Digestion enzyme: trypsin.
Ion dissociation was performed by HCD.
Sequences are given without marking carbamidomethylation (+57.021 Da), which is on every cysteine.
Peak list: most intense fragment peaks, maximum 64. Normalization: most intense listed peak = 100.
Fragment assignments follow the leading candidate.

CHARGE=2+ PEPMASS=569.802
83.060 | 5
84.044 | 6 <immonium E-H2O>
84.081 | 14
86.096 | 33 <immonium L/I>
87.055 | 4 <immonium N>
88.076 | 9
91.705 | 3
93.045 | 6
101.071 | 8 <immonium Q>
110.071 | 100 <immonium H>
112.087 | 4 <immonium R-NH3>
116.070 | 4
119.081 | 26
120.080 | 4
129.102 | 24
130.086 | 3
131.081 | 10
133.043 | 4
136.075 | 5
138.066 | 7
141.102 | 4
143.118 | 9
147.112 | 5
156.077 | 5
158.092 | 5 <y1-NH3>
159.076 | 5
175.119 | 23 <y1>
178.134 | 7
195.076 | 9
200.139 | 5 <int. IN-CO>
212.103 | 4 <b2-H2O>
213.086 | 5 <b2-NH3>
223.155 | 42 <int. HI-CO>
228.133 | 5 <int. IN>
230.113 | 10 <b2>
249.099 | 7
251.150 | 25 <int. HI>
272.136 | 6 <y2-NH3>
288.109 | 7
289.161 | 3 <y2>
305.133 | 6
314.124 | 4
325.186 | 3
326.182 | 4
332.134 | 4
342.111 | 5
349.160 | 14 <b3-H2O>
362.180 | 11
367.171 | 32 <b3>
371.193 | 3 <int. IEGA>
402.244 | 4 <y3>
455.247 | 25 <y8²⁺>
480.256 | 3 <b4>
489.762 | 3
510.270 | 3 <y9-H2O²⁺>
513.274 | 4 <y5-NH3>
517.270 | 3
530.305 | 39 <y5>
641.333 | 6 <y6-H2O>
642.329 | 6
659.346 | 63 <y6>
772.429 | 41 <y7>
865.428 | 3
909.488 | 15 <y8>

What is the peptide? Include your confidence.
* TQHIEGAINR [99%]

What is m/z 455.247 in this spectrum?
That's y8²⁺ at m/z 455.247, in other words the last 8 residues (HIEGAINR), charge 2+.

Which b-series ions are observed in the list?
b2, b3 and b4.